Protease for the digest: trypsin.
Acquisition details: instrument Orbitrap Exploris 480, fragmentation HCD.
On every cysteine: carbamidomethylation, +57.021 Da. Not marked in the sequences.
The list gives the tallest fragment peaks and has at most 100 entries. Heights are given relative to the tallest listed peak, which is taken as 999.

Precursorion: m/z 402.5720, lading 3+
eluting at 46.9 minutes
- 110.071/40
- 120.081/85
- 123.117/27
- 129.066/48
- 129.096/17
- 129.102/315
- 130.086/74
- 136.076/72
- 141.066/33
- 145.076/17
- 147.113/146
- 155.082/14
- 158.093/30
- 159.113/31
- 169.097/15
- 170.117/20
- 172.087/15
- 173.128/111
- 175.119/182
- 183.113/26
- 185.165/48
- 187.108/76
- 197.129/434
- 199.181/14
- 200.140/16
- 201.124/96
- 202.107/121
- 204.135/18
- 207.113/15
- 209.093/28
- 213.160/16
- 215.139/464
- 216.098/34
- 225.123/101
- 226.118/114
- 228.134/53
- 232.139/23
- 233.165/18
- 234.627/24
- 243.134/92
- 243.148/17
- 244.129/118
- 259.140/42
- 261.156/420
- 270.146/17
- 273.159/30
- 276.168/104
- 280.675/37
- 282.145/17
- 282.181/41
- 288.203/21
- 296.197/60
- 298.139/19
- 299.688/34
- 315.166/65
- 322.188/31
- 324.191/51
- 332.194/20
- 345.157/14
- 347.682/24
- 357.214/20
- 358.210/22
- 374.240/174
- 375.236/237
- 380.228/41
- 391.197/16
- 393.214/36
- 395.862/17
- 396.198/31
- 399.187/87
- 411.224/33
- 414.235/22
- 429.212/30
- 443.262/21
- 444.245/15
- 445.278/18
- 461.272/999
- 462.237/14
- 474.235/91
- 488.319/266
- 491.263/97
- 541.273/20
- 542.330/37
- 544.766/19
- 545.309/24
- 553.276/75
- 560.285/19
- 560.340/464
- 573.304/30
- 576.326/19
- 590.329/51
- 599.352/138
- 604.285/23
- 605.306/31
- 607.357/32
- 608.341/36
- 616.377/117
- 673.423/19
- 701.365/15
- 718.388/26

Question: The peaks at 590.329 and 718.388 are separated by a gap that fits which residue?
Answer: A difference of 128.059 is observed; it matches glutamine (Q), residue mass 128.059.

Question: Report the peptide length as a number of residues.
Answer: The peptide is 10 residues long.

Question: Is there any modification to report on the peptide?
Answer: Negative.

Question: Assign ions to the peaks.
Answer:
- 175.119: y1 +R
- 375.236: y3 +VT
- 488.319: y4 +I
- 616.377: y5 +Q
- 276.168: b2 +KF
- 491.263: b4 +SQ
- 590.329: b5 +V
- 718.388: b6 +Q
- 158.093: y1-NH3
- 358.210: y3-NH3
- 599.352: y5-NH3
- 299.688: y5-H2O^2+
- 474.235: b4-NH3
- 573.304: b5-NH3
- 701.365: b6-NH3
- 315.166: internal SQV
- 462.237: internal FSQV
- 120.081: immonium F

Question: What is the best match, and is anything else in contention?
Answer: KFSQVQIVTR
Confidence: 99%

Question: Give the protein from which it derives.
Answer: Beta sliding clamp (dnaN, A0A857DEU1), residues 223 to 232.

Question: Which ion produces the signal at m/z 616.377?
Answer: The ion y5 accounts for m/z 616.377: the last 5 residues (QIVTR), charge 1+.

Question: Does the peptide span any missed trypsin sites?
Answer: 1, namely after K1.